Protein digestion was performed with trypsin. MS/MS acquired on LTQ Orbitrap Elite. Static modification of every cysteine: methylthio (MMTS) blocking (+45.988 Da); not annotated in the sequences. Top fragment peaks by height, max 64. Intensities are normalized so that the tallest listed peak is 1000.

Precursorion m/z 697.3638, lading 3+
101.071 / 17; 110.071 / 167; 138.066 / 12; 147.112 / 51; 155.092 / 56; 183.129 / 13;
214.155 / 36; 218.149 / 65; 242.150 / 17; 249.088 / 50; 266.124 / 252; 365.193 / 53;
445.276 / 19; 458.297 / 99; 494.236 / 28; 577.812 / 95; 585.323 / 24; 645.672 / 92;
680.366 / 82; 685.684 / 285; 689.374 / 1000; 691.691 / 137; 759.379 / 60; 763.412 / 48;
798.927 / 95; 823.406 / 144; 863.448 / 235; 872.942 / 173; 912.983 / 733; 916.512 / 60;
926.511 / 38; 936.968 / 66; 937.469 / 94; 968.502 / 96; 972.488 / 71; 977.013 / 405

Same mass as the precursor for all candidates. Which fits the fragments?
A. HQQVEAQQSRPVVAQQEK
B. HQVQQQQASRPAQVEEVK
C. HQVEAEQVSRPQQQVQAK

C, sequence HQVEAEQVSRPQQQVQAK.

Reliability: 99%
Ion assignments:
* 147.11 = y(1)
* 218.15 = y(2)
* 445.28 = y(4)
* 926.51 = y(8)
* 585.32 = y(10) 2+
* 763.41 = y(13) 2+
* 798.93 = y(14) 2+
* 863.45 = y(15) 2+
* 912.98 = y(16) 2+
* 977.01 = y(17) 2+
* 266.12 = b(2)
* 365.19 = b(3)
* 494.24 = b(4)
* 759.38 = b(13) 2+
* 823.41 = b(14) 2+
* 872.94 = b(15) 2+
* 936.97 = b(16) 2+
* 972.49 = b(17) 2+
* 968.50 = y(17)-NH3 2+
* 691.69 = p-NH3 3+
* 101.07 = Imm-Q
* 110.07 = Imm-H
* 937.47 = b(16) 2+ M+1